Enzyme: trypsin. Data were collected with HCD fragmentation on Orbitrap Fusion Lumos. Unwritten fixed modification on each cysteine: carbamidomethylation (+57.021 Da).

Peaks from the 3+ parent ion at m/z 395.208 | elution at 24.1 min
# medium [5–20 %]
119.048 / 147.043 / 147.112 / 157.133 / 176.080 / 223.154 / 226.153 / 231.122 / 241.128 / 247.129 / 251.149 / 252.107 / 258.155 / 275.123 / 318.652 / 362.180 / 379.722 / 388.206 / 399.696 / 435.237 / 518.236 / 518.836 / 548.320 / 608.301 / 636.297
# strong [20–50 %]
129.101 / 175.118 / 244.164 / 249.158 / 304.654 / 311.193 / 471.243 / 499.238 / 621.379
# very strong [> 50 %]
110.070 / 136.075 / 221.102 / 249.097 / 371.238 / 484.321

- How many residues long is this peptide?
  9 amino acid residues.

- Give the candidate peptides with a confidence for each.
  (pyro)-QHIHHLIM(ox)R [secure, 98%]

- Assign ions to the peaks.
  H immonium: 110.07
y1: 175.12
a2: 221.10
b2: 249.10
y2-CH4SO: 258.16
b5²⁺: 318.65
b3: 362.18
y3-CH4SO: 371.24
int HIH: 388.21
y3: 435.24
a4: 471.24
y4-CH4SO: 484.32
b4: 499.24
y4: 548.32
a5: 608.30
y5-CH4SO: 621.38
b5: 636.30